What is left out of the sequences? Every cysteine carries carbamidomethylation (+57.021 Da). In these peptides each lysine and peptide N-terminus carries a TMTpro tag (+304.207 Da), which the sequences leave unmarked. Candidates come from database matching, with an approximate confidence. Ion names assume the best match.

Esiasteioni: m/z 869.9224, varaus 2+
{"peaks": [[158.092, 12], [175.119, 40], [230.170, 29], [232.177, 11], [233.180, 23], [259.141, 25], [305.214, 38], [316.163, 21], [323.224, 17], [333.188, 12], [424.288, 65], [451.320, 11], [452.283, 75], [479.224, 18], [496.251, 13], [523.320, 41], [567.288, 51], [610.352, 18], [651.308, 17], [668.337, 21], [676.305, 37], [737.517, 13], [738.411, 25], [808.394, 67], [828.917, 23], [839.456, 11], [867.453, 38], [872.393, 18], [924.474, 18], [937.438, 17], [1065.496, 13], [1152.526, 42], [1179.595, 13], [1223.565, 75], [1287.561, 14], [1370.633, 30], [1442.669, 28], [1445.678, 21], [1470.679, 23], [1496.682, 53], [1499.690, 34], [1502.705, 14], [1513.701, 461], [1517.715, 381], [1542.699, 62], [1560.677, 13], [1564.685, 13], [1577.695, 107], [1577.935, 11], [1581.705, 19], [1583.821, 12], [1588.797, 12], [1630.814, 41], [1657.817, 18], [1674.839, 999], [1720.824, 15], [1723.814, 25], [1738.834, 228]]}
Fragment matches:
175.119: y1
333.188: y3
496.251: y4
567.288: y5
668.337: y6
872.393: y8
1287.561: y12
452.283: b1
523.320: b2
610.352: b3
738.411: b4
867.453: b5
924.474: b6
158.092: y1-NH3
259.141: y2-NH3
316.163: y3-NH3
479.224: y4-NH3
651.308: y6-NH3
808.394: y8-CH4SO
937.438: y9-CH4SO
1065.496: y10-CH4SO
1152.526: y11-CH4SO
1223.565: y12-CH4SO
1179.595: b9-CH4SO
1445.678: b11-H2O
424.288: a1
839.456: a5
1738.834: prec
305.214: tag ion
Top candidate: FASQQ(+0.98)GM(+15.99)TAYGTR [98%]
PTMs: deamidation on Q5 and oxidation on M7 | Calculated monoisotopic mass: 1737.8317 Da | Precursor error: -0.8 ppm | Intensity explained: 30% | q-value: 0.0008 | Protein's organism: Python bivittatus | Precursor neutral mass: 1737.830 Da | Order taken from the database: G11-T12

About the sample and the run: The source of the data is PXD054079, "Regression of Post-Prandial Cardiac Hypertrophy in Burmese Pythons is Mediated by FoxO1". Origin (species): Python bivittatus. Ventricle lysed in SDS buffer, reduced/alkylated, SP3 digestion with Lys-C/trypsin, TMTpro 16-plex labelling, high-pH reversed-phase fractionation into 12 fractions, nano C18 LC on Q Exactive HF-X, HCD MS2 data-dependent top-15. Sample conditions: material: heart ventricle tissue; mixed: pooled feeding timepoints (TMT multiplex). The enzyme used for digestion was trypsin. The instrument was Q Exactive HF-X. Fragment peaks have been charge-reduced to 1+ wherever their charge could be determined.